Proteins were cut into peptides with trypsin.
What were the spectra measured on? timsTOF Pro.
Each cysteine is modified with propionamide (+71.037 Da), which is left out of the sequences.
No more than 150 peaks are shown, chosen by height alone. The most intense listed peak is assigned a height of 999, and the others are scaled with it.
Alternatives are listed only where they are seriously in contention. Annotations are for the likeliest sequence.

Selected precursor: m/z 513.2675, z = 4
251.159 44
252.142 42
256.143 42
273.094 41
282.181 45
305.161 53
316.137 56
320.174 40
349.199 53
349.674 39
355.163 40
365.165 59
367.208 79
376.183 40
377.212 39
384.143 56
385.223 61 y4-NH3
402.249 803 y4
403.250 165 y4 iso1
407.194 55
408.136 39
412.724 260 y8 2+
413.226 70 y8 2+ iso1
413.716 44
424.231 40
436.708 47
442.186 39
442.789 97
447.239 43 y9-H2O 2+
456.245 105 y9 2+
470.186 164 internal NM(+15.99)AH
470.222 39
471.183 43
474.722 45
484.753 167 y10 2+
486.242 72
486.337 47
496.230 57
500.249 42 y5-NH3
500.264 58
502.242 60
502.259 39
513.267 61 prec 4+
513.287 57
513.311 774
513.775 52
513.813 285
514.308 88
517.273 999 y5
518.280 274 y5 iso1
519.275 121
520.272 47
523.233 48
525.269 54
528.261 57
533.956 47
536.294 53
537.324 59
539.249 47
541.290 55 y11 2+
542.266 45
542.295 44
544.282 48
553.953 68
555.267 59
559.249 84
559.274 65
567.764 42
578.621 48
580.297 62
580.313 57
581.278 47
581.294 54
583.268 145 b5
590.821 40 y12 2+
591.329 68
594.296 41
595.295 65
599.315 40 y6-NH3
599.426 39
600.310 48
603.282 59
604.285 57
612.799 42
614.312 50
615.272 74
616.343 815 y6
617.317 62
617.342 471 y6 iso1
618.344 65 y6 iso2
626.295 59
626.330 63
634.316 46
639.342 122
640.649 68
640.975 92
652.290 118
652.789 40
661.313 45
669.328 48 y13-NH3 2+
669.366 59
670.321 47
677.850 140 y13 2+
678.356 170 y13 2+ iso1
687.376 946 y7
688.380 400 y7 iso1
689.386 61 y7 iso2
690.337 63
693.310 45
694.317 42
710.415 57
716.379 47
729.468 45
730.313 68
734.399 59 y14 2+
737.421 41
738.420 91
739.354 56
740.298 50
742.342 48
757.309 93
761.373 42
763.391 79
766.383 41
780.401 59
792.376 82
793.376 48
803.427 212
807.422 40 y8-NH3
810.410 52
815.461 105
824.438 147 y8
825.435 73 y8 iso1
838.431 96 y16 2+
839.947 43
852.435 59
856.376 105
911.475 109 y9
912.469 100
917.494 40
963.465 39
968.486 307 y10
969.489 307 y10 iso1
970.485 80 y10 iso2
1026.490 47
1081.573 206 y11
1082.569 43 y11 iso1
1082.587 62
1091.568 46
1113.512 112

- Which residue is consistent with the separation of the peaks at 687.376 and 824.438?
  With a residue mass of 137.059, histidine (H) matches the gap of 137.062.

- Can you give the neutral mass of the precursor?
  2049.041 Da, from (m/z − 1.00728) × 4.

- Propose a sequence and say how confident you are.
  INM(+15.99)AHLCVIGSHAVN(+0.98)GVAR, probability 0.98

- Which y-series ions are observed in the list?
  y4, y5, y6, y7, y8, y9, y10, y11, y12, y13, y14 and y16.

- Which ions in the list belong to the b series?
  b5.

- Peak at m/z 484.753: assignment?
  Ion: y10 2+. m/z: 484.753. Corresponds to the last 10 residues (GSHAVNGVAR), charge 2+.

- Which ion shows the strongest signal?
  m/z 517.273 is labelled y5, which refers to the last 5 residues (NGVAR), charge 1+.